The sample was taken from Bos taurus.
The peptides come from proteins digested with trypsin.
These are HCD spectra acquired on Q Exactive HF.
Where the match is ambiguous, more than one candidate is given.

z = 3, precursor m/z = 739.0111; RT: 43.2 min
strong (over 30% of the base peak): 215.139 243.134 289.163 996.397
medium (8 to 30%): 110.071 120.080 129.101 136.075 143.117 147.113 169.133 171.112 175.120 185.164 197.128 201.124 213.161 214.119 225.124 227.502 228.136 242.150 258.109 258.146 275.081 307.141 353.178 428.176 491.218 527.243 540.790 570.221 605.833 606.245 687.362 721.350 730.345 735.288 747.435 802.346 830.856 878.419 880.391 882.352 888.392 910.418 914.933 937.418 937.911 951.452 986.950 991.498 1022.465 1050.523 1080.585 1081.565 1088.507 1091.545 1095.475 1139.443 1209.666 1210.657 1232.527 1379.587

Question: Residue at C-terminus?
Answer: Arginine, symbol R.

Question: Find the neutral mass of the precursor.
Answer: It is 2214.011 Da, since (m/z − 1.00728) × 3 gives that value.

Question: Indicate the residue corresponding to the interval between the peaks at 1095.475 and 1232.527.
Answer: A gap of 137.052 fits histidine (H), residue mass 137.059.

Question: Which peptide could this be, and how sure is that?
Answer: EIVNVGHSFHVNFEDSDNR (firm)

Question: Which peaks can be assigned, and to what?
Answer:
110.071	imm H
120.080	imm F
175.120	y1
185.164	internal-IV-CO
213.161	internal-IV
214.119	internal-VN
215.139	a2
225.124	b2-H2O
243.134	b2
289.163	y2
491.218	y4
606.245	y5
735.288	y6
802.346	y13^2+
830.856	y14^2+
880.391	y15^2+
882.352	y7
937.418	y16^2+
986.950	y17^2+
996.397	y8
1095.475	y9
1232.527	y10
1379.587	y11

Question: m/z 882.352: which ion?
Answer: m/z 882.352 is assigned as y7, that is, the last 7 residues (FEDSDNR), charge 1+.

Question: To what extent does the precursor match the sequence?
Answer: A theoretical m/z of 739.0103 puts the error at +1.1 ppm.

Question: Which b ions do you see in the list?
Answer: b2.

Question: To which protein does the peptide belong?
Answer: Carbonic anhydrase 1 (CA1, Q1LZA1), residues 59 to 77; it is shared, with other genes numbering 2.